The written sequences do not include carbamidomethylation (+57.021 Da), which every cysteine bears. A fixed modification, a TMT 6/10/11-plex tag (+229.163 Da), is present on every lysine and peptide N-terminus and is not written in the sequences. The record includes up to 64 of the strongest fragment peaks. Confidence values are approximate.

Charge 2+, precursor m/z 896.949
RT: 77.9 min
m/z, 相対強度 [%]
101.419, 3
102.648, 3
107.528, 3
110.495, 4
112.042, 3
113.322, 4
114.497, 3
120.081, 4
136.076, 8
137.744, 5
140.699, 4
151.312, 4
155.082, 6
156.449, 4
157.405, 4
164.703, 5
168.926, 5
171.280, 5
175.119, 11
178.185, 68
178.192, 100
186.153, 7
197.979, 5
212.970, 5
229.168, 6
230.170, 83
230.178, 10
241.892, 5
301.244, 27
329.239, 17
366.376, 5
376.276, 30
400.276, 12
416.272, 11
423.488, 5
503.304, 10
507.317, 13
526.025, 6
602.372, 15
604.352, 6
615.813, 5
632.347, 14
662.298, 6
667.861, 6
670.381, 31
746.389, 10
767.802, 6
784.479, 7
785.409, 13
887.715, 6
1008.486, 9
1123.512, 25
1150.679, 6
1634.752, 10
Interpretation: VSSENFDDYMK 0.99
Calculated monoisotopic mass: 1791.8755 Da
Cleavages seen: 9 of 10
Measured neutral mass: 1791.883 Da
Termini: one end was not made by the enzyme
Order taken from the database: F6-D7
Explained peaks: 120.081: immonium F; 136.076: immonium Y; 230.170: tag ion; 301.244: a1; 329.239: b1; 376.276: y1; 416.272: b2; 503.304: b3; 507.317: y2; 604.352: a4; 632.347: b4; 670.381: y3; 746.389: b5; 785.409: y4; 1008.486: b7; 1123.512: b8

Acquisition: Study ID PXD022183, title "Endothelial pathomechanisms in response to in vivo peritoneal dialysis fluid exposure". The specimen is from Homo sapiens. Proteins were cut into peptides with trypsin. Precursors were fragmented using HCD; instrument: Q Exactive.